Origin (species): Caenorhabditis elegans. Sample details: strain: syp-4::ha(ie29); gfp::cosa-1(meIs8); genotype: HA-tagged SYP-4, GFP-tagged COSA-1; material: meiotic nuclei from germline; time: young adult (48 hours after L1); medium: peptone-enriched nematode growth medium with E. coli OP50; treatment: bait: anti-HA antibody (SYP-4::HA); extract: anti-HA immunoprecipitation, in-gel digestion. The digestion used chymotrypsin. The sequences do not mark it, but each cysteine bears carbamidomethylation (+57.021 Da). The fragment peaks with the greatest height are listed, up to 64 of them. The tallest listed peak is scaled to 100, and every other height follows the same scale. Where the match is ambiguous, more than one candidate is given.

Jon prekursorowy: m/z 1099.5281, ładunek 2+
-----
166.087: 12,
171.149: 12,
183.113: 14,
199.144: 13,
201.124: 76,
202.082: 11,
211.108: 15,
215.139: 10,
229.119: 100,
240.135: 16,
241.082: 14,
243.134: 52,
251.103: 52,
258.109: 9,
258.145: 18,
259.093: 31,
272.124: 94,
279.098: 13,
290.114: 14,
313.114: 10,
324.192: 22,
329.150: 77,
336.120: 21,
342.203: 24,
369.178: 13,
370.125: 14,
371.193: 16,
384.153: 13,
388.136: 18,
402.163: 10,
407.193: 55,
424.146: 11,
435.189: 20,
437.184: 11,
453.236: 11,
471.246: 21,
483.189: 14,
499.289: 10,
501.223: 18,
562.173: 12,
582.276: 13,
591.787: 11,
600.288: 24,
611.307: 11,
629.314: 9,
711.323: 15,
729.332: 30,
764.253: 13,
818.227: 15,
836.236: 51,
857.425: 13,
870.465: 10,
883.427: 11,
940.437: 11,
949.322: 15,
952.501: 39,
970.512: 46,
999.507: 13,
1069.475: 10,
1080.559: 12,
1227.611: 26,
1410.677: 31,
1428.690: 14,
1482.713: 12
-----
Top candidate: EVIEEEKLQENSAVVGDYF, probability 0.99
Formula: C97H148N22O36; Calculated monoisotopic mass: 2197.0427 Da; Precursor error: -0.5 ppm; Intensity explained: 76%; Bond coverage: 11 of 18; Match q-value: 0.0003; Source protein: Alanine--glyoxylate aminotransferase 2, mitochondrial (CELE_T09B4.8, O02158); Protein positions: 335-353; Measured neutral mass: 2197.042 Da
Peak labels: 229.119: b2 | 272.124: internal-VGD | 329.150: y2 | 201.124: a2 | 243.134: internal-IE | 251.103: internal-DY-CO | 970.512: b8 | 952.501: b8-H2O | 259.093: internal-EE | 1410.677: b12-H2O | 729.332: b6 | 1227.611: b10 | 600.288: b5 | 342.203: b3 | 324.192: b3-H2O | 471.246: b4 | 336.120: internal-GDY | 435.189: internal-VGDY | 388.136: internal-EEE | 501.223: internal-IEEE | 258.145: internal-EK | 240.135: internal-EK-H2O | 371.193: internal-LQE | 711.323: b6-H2O | 211.108: b2-H2O | 370.125: internal-EEE-H2O | 241.082: internal-EE-H2O | 1428.690: b12 | 483.189: y4-H2O | 199.144: internal-VV | 582.276: b5-H2O | 279.098: internal-DY | 857.425: b7 | 166.087: y1 | 171.149: internal-VV-CO | 1080.559: b9-H2O | 453.236: b4-H2O | 202.082: internal-NS | 402.163: internal-ENSA | 499.289: internal-EKLQ | 215.139: internal-IE-CO | 258.109: internal-QE